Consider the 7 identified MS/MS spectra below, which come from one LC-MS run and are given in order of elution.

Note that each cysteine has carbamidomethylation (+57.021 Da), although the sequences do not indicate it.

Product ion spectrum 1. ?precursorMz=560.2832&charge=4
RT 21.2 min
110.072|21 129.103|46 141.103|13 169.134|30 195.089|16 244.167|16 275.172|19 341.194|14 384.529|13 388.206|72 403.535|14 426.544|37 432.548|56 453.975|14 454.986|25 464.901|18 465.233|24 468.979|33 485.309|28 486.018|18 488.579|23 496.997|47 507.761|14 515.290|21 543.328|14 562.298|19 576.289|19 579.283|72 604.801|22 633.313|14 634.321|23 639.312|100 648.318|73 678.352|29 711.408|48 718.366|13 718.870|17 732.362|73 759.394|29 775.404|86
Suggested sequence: PSRPPSHPSAHGSPAPVSTM[Oxidation]PK
Match confidence: confident, 99%
Runners-up: none close
Elemental formula: C96H152N30O30S
Protein match: Ataxin-2 (ATXN2, Q99700)
Residues the ladder does not order: P1-R3, P4-H7, P8-A10, S18-M20, P21-K22
Assignments: 244.167 is y2 +PK, 579.283 is y5 +STM[Oxidation], 678.352 is y6 +V, 775.404 is y7 +P, 388.206 is y7^2, 633.313 is y19^3, 341.194 is b3 +PSR, 759.394 is b7, 507.761 is b10^2 +PSA, 576.289 is b11^2 +H, 384.529 is b11^3, 604.801 is b12^2 +G, 403.535 is b12^3, 648.318 is b13^2 +S, 432.548 is b13^3, 464.901 is b14^3 +P, 732.362 is b15^2 +A, 488.579 is b15^3, 129.103 is y1-H2O, 711.408 is y7-CH4SO, 639.312 is b13-H2O^2, 195.089 is HG internal, 110.072 is imm(H), 465.233 is b14^3 iso1

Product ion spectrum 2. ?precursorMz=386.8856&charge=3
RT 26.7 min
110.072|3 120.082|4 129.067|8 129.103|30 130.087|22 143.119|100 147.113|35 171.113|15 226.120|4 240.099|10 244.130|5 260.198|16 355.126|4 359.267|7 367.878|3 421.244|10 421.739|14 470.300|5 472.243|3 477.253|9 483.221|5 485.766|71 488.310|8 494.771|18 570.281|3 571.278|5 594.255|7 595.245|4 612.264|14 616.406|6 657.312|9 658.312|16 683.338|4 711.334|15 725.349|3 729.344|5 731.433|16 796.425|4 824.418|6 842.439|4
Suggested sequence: GLEQDKEVLK
Match confidence: confident, 99%
Runners-up: none close
Elemental formula: C50H87N13O18
Protein match: Pericentrin (PCNT, O95613)
Residues the ladder does not order: E3-Q4
Assignments: 147.113 is y1 +K, 260.198 is y2 +L, 359.267 is y3 +V, 488.310 is y4 +E, 616.406 is y5 +K, 731.433 is y6 +D, 494.771 is y8^2 +EQ, 367.878 is y9^3 +L, 171.113 is b2 +GL, 129.103 is y1-H2O, 130.087 is y1-NH3, 470.300 is y4-H2O, 421.244 is y7-H2O^2, 421.739 is y7-NH3^2, 485.766 is y8-H2O^2, 143.119 is a2, 244.130 is DK internal, 472.243 is DKEV internal

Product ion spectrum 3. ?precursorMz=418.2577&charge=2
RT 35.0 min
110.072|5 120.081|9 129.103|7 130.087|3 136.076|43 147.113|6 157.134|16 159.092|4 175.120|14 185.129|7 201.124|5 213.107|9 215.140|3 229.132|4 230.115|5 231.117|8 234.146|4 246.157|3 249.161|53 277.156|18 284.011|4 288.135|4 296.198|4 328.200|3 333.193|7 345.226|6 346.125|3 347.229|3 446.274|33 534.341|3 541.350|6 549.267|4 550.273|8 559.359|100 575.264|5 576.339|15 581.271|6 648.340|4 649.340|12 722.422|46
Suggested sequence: IYLTVAR
Match confidence: confident, 99%
Runners-up: none close
Elemental formula: C39H66N10O10
Residues the ladder does not order: none
Assignments: 175.120 is y1 +R, 246.157 is y2 +A, 345.226 is y3 +V, 446.274 is y4 +T, 559.359 is y5 +L, 722.422 is y6 +Y, 277.156 is b2 +IY, 229.132 is y2-NH3, 328.200 is y3-NH3, 541.350 is y5-H2O, 249.161 is a2, 201.124 is TV internal, 215.140 is LT internal, 136.076 is imm(Y)

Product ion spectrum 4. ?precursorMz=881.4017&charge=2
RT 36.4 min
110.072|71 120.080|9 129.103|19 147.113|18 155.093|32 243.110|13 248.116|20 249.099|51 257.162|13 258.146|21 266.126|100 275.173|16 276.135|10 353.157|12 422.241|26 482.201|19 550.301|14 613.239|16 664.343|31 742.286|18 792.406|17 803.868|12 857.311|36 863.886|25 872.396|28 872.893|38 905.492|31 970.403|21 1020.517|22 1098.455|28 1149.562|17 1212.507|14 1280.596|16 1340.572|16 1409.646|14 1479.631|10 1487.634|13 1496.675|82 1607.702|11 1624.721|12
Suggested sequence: HQSEMEDLQNQFQK
Match confidence: confident, 99%
Runners-up: none close
Elemental formula: C73H112N22O27S
Protein match: Pericentrin (PCNT, O95613)
Residues the ladder does not order: none
Assignments: 147.113 is y1 +K, 275.173 is y2 +Q, 422.241 is y3 +F, 550.301 is y4 +Q, 664.343 is y5 +N, 792.406 is y6 +Q, 905.492 is y7 +L, 1020.517 is y8 +D, 1149.562 is y9 +E, 1280.596 is y10 +M, 1409.646 is y11 +E, 1496.675 is y12 +S, 1624.721 is y13 +Q, 266.126 is b2 +HQ, 353.157 is b3 +S, 482.201 is b4 +E, 613.239 is b5 +M, 742.286 is b6 +E, 857.311 is b7 +D, 970.403 is b8 +L, 1098.455 is b9 +Q, 1212.507 is b10 +N, 1340.572 is b11 +Q, 1487.634 is b12 +F, 129.103 is y1-H2O, 257.162 is y2-H2O, 258.146 is y2-NH3, 1479.631 is y12-NH3, 1607.702 is y13-NH3, 803.868 is y13-H2O^2, 248.116 is b2-H2O, 249.099 is b2-NH3, 872.396 is p-H2O^2, 872.893 is p-NH3^2, 243.110 is QN internal, 276.135 is QF internal, 110.072 is imm(H), 120.080 is imm(F)

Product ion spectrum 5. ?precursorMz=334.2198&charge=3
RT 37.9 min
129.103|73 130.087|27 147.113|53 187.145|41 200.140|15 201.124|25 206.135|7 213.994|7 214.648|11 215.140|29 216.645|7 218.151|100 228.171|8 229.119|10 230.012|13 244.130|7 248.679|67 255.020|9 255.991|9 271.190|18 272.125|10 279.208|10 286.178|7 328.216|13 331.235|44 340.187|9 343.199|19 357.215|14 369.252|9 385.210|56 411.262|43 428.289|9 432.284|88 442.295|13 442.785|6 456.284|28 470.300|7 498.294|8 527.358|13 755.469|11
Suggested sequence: VKDLLTLAK
Match confidence: confident, 99%
Runners-up: none close
Elemental formula: C46H85N11O13
Protein match: Cytospin-A (SPECC1L, Q69YQ0)
Residues the ladder does not order: V1-K2
Assignments: 147.113 is y1 +K, 218.151 is y2 +A, 331.235 is y3 +L, 432.284 is y4 +T, 216.645 is y4^2, 228.171 is b2 +VK, 343.199 is b3 +D, 456.284 is b4 +L, 129.103 is y1-H2O, 130.087 is y1-NH3, 200.140 is y2-H2O, 201.124 is y2-NH3, 527.358 is y5-H2O, 755.469 is y7-H2O, 428.289 is a4, 328.216 is p-H2O^3, 187.145 is LT-CO internal, 215.140 is LT internal, 229.119 is DL internal, 244.130 is KD internal, 286.178 is TLA internal, 357.215 is KDL internal, 470.300 is KDLL internal

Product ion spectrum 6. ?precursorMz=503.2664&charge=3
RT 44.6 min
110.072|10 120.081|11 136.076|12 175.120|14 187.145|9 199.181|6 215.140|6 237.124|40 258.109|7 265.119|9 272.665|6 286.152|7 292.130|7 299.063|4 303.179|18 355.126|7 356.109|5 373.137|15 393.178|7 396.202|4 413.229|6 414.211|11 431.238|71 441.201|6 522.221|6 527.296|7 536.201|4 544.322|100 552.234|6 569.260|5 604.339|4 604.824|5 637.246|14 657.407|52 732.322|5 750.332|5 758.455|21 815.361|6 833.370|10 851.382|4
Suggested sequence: TYQEDLTLLQQR
Match confidence: confident, 99%
Runners-up: none close
Elemental formula: C65H106N18O23
Protein match: Pericentrin (PCNT, O95613)
Residues the ladder does not order: T1-Y2
Assignments: 175.120 is y1 +R, 303.179 is y2 +Q, 431.238 is y3 +Q, 544.322 is y4 +L, 272.665 is y4^2, 657.407 is y5 +L, 758.455 is y6 +T, 265.119 is b2 +TY, 393.178 is b3 +Q, 522.221 is b4 +E, 637.246 is b5 +D, 750.332 is b6 +L, 851.382 is b7 +T, 286.152 is y2-NH3, 413.229 is y3-H2O, 414.211 is y3-NH3, 527.296 is y4-NH3, 732.322 is b6-H2O, 833.370 is b7-H2O, 237.124 is a2, 187.145 is LT-CO internal, 215.140 is LT internal, 258.109 is QE internal, 292.130 is YQ internal, 355.126 is QED-H2O internal, 373.137 is QED internal, 536.201 is YQED internal, 136.076 is imm(Y)

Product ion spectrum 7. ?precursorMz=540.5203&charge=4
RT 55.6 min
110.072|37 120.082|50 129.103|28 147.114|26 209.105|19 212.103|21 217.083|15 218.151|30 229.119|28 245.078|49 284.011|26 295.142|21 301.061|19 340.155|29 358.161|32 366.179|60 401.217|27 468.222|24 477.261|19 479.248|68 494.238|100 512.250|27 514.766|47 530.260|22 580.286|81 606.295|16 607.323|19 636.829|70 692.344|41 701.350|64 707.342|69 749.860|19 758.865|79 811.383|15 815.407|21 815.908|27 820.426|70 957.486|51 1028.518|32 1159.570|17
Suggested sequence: TSAAAQLDELMAHLTEMQAK
Match confidence: confident, 99%
Runners-up: none close
Elemental formula: C90H151N25O32S2
Protein match: Leupaxin (LPXN, O60711)
Residues the ladder does not order: T1-Q6, E16-Q18
Assignments: 147.114 is y1 +K, 218.151 is y2 +A, 606.295 is y5 +EMQ, 707.342 is y6 +T, 820.426 is y7 +L, 957.486 is y8 +H, 479.248 is y8^2, 1028.518 is y9 +A, 514.766 is y9^2, 1159.570 is y10 +M, 580.286 is y10^2, 636.829 is y11^2 +L, 701.350 is y12^2 +E, 758.865 is y13^2 +D, 815.407 is y14^2 +L, 530.260 is b6, 129.103 is y1-H2O, 692.344 is y12-H2O^2, 749.860 is y13-H2O^2, 512.250 is b6-H2O, 209.105 is AH internal, 217.083 is DE-CO internal, 229.119 is LD internal, 245.078 is DE internal, 340.155 is LDE-H2O internal, 358.161 is LDE internal, 110.072 is imm(H), 815.908 is y14^2 iso1

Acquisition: Organism: Homo sapiens. The proteins were cleaved with trypsin. Frag. method: HCD.